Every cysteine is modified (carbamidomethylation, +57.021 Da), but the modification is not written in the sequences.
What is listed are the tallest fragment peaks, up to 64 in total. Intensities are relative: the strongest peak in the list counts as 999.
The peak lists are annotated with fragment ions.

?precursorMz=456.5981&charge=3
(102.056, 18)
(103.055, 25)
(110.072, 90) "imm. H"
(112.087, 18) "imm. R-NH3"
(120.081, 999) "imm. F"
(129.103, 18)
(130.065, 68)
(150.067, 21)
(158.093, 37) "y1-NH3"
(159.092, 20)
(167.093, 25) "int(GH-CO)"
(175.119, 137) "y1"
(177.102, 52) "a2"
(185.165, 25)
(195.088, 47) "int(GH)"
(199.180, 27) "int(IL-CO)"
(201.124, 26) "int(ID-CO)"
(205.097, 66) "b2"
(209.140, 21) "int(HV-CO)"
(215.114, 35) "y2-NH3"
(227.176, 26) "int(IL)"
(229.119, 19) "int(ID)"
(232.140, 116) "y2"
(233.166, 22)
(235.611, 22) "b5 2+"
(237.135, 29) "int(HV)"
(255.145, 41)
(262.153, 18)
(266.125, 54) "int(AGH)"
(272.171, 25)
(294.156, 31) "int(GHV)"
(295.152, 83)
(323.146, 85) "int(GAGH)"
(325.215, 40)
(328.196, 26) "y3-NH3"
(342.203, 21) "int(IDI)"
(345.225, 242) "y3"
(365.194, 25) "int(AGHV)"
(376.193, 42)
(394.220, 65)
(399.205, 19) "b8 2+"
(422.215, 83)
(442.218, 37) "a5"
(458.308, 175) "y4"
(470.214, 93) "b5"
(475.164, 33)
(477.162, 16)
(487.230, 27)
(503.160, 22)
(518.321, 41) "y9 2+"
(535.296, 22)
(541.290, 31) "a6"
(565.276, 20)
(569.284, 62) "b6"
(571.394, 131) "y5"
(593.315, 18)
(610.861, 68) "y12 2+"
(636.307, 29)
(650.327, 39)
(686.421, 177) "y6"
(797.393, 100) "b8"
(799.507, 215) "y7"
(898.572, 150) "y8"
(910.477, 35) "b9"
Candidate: FGAGHVIDILLGR, 0.99
Chemical formula: C63H102N18O16; Calculated mass: 1366.7721 Da; Precursor error: +0.3 ppm; Bond coverage: 11 of 12; Species: Frankia alni; Stretches of unproven order: A3-G4

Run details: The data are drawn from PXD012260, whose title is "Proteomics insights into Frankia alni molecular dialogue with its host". In terms of species, the sample is from Frankia alni ACN14a. The digest was prepared with trypsin. The measurements were made on Q Exactive.